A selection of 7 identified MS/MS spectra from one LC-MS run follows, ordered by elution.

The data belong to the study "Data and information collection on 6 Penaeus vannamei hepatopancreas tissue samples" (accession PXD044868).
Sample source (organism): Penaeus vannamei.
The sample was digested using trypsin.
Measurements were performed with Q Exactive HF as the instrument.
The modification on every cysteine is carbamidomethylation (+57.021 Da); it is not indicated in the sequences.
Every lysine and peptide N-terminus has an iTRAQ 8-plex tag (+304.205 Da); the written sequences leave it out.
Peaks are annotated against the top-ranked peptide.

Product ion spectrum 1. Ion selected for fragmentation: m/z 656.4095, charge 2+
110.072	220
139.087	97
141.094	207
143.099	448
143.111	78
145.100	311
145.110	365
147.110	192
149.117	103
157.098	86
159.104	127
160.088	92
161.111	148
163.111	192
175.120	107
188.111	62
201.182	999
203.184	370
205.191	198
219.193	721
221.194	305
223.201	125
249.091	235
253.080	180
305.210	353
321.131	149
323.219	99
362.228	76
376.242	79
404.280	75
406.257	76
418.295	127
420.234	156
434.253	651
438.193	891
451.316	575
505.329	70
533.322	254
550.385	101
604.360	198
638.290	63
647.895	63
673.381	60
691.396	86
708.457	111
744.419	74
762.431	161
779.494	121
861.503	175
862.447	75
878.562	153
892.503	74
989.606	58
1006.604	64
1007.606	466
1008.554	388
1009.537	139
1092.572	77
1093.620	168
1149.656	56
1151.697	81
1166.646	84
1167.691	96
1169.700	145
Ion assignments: 434.253 = b1 | 451.316 = y1 | 305.210 = tag ion | 533.322 = b2 | 604.360 = b3 | 861.503 = b6 | 762.431 = b5 | 878.562 = y6 | 779.494 = y5 | 708.457 = y4 | 550.385 = y2 | 691.396 = b4 | 406.257 = a1 | 744.419 = b5-H2O | 505.329 = a2 | 647.895 = precursor-NH3²⁺ | 673.381 = b4-H2O
Interpretation: EVASAVK (confidence 0.99)
Molecular formula: C44[13C]14H102N14[15N]2O17
Bond coverage: 6 of 6

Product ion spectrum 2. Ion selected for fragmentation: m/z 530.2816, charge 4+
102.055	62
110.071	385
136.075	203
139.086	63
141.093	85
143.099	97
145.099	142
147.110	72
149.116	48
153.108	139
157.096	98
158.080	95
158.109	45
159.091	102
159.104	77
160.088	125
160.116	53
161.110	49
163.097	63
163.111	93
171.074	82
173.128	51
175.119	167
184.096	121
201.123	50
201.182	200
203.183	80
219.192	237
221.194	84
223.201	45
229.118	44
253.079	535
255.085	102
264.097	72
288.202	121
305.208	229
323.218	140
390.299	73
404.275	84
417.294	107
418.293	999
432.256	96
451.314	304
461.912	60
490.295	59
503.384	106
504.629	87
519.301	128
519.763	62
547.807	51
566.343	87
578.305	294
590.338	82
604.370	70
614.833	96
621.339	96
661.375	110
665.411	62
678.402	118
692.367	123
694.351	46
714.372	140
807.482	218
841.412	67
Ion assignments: 578.305 = b3 | 175.119 = y1 | 714.372 = y10²⁺ | 288.202 = y2 | 621.339 = y8²⁺ | 432.256 = y4 | 102.055 = imm. E | 490.295 = y6²⁺ | 547.807 = y7²⁺
Interpretation: TGDIGEFDKDGSIR (confidence 0.90)
Molecular formula: C77[13C]14H148N24[15N]2O31
Bond coverage: 8 of 13
Taxon: Penaeus vannamei

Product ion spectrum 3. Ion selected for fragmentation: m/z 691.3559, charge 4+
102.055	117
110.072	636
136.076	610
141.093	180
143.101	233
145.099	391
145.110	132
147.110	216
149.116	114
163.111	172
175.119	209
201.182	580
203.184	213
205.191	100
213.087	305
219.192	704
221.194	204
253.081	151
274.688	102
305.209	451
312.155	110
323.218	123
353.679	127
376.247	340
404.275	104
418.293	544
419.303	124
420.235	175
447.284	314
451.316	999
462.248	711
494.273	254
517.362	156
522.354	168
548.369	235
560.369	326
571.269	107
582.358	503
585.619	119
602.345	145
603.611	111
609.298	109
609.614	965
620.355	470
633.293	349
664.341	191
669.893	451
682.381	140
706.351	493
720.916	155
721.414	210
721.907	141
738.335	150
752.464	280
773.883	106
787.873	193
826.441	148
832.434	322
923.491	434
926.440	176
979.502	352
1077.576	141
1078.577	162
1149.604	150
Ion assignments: 451.316 = y1 | 609.614 = b14³⁺ | 110.072 = imm. H | 418.293 = b1 | 582.358 = y2 | 305.209 = tag ion | 633.293 = b15³⁺ | 752.464 = y4 | 787.873 = b12²⁺ | 517.362 = b2 | 738.335 = b11²⁺ | 571.269 = b13³⁺
Interpretation: LVGCTDTDHDGVHDALGIMK (confidence 0.99)
Molecular formula: C103[13C]14H192N32[15N]2O38S2
Bond coverage: 10 of 19
Taxon: Penaeus vannamei

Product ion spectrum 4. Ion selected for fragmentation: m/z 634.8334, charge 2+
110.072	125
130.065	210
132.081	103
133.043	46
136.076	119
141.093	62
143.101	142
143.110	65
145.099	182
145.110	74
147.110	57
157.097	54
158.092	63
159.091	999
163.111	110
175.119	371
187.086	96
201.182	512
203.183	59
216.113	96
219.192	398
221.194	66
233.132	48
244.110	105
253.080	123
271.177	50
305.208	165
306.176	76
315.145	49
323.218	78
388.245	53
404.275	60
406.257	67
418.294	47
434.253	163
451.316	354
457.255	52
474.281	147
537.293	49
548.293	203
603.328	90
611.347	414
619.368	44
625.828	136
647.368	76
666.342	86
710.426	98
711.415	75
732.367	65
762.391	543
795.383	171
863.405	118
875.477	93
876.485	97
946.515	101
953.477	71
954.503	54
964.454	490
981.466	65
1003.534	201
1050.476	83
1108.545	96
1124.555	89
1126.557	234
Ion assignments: 159.091 = imm. W | 175.119 = y1 | 795.383 = b4 | 474.281 = y3 | 625.828 = precursor-H2O²⁺ | 863.405 = y6 | 603.328 = y4 | 666.342 = b3 | 406.257 = b1 | 981.466 = b5 | 732.367 = y5 | 158.092 = y1-NH3 | 457.255 = y3-NH3 | 271.177 = y2-NH3 | 537.293 = b2
Interpretation: TMEEWLR (confidence 0.99)
Molecular formula: C49[13C]7H89N14[15N]O16S
Bond coverage: 6 of 6
Taxon: Penaeus vannamei
Another precursor seems to contribute: ENVDIAGWVCK, charge 3, m/z 633.68; its peaks: 451.316 = y1 | 548.293 = b2 | 611.347 = y2 | 647.368 = b3 | 762.391 = b4 | 875.477 = b5 | 946.515 = b6 | 1003.534 = b7

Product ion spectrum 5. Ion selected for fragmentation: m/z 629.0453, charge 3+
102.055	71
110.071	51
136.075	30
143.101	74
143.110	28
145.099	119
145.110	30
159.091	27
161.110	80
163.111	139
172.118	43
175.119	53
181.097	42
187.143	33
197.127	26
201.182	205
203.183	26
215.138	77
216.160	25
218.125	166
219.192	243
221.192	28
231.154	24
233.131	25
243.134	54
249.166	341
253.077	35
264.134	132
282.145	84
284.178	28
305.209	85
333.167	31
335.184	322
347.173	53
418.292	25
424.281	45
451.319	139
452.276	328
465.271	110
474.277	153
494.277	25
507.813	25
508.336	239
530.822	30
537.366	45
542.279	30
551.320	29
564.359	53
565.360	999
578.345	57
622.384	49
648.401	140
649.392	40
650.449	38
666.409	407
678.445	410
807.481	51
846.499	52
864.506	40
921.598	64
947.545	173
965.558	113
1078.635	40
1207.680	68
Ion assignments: 565.360 = b2 | 678.445 = y4 | 666.409 = b3 | 452.276 = b1 | 508.336 = y2 | 947.545 = b6-H2O | 648.401 = b3-H2O | 451.319 = y1 | 965.558 = b6 | 305.209 = tag ion | 215.138 = int LT | 102.055 = imm. E | 1207.680 = b8 | 243.134 = int LE | 846.499 = b5-H2O | 807.481 = y5 | 424.281 = a1 | 537.366 = a2 | 864.506 = b5 | 1078.635 = b7 | 187.143 = int LT-CO | 542.279 = int PTTLE | 197.127 = int LT-H2O
Interpretation: FLTPTTLELGGK (confidence 0.99)
Molecular formula: C73[13C]14H145N19[15N]2O24
Bond coverage: 9 of 11

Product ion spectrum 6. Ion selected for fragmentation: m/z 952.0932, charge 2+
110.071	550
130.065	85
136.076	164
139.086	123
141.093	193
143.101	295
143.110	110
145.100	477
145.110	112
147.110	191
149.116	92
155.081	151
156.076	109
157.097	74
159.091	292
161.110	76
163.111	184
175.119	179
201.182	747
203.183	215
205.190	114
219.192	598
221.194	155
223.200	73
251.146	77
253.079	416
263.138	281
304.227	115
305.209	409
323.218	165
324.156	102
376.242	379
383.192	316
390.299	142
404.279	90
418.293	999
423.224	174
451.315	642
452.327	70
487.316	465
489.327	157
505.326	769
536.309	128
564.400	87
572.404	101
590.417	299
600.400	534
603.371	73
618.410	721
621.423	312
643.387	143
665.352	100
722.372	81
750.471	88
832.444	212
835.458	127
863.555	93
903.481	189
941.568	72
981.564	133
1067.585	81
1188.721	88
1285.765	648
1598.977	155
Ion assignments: 418.293 = b1 | 505.326 = b2 | 618.410 = b3 | 1285.765 = y9 | 451.315 = y1 | 600.400 = b3-H2O | 487.316 = b2-H2O | 621.423 = y3 | 590.417 = a3 | 423.224 = int PPEV | 643.387 = y9²⁺ | 390.299 = a1 | 536.309 = int PPEVL | 324.156 = int PPE | 665.352 = int PPEVLE | 863.555 = y5 | 1188.721 = y8 | 750.471 = y4 | 564.400 = y2 | 941.568 = b6
Interpretation: LSLPPEVLEGIK (confidence 0.99)
Molecular formula: C74[13C]14H151N19[15N]2O24
Bond coverage: 10 of 11
Taxon: Penaeus vannamei

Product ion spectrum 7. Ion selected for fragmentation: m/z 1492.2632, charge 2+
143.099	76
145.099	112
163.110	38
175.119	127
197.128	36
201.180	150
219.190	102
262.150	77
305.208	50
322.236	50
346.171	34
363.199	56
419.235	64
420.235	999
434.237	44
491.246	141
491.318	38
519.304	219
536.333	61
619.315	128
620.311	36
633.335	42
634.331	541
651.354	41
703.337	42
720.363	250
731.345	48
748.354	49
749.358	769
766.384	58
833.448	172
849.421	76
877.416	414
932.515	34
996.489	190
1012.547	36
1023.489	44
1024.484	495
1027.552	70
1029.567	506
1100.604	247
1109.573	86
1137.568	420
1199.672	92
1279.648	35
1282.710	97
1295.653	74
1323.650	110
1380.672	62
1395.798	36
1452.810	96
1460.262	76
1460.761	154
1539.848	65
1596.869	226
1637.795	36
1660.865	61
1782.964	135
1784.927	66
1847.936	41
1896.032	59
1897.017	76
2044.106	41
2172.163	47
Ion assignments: 420.235 = b1 | 749.358 = b4 | 634.331 = b3 | 1029.567 = y10 | 1024.484 = b6 | 1137.568 = b7 | 877.416 = b5 | 720.363 = y7 | 1100.604 = y11 | 1596.869 = y17-CH4SO | 519.304 = b2 | 996.489 = a6 | 833.448 = y8 | 1460.761 = precursor-CH4SO²⁺ iso1 | 619.315 = y6 | 175.119 = y1 | 1323.650 = b8 | 1282.710 = y13-CH4SO | 1452.810 = y15-CH4SO | 1199.672 = y12 | 1109.573 = y21-NH3²⁺ | 262.150 = y2 | 849.421 = a5 | 1460.262 = precursor-CH4SO²⁺ | 1295.653 = a8 | 1539.848 = y16-CH4SO | 1380.672 = b9 | 1660.865 = y17 | 1896.032 = y19-CH4SO | 363.199 = y3 | 731.345 = b4-H2O | 434.237 = y4 | 703.337 = y7-NH3 | 491.318 = a2 | 1395.798 = y14-CH4SO | 197.128 = int PV | 1012.547 = y10-NH3 | 1637.795 = b12 | 346.171 = y3-NH3 | 932.515 = y9
Interpretation: DVDDQFLWGSGLM[Oxidation]VAPVITQGATSR (confidence 0.99)
Molecular formula: C124[13C]7H207N34[15N]O42S
Bond coverage: 21 of 24
Taxon: Penaeus vannamei